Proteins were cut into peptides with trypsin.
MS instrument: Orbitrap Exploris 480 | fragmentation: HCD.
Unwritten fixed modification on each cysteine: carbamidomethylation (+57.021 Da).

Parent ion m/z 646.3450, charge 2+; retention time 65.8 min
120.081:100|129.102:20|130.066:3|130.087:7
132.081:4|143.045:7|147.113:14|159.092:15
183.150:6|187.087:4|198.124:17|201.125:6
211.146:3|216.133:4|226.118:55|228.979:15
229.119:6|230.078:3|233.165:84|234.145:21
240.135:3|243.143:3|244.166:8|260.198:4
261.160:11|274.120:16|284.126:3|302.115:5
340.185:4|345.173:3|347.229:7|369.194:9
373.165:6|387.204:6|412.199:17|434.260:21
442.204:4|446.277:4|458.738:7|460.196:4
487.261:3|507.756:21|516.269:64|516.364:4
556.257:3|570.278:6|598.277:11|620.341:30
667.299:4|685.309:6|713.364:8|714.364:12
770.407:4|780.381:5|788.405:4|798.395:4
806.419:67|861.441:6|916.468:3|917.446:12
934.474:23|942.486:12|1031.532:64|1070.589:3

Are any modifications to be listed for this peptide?
No, nothing to report.

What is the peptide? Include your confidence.
FLPQWWSLSK
Conf.: 0.99
Other possibilities: none

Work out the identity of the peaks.
147.113  y1
234.145  y2
347.229  y3
434.260  y4
620.341  y5
806.419  y6
934.474  y7
1031.532  y8
516.269  y8++
261.160  b2
129.102  y1-H2O
130.087  y1-NH3
216.133  y2-H2O
788.405  y6-H2O
916.468  y7-H2O
917.446  y7-NH3
458.738  y7-H2O++
507.756  y8-NH3++
233.165  a2
183.150  int. LP-CO
198.124  int. PQ-CO
201.125  int. SL
211.146  int. LP
226.118  int. PQ
274.120  int. WS
345.173  int. WW-CO
369.194  int. WSL-H2O
373.165  int. WW
387.204  int. WSL
412.199  int. PQW
460.196  int. WWS
598.277  int. PQWW
685.309  int. PQWWS
798.395  int. PQWWSL
120.081  imm(F)
159.092  imm(W)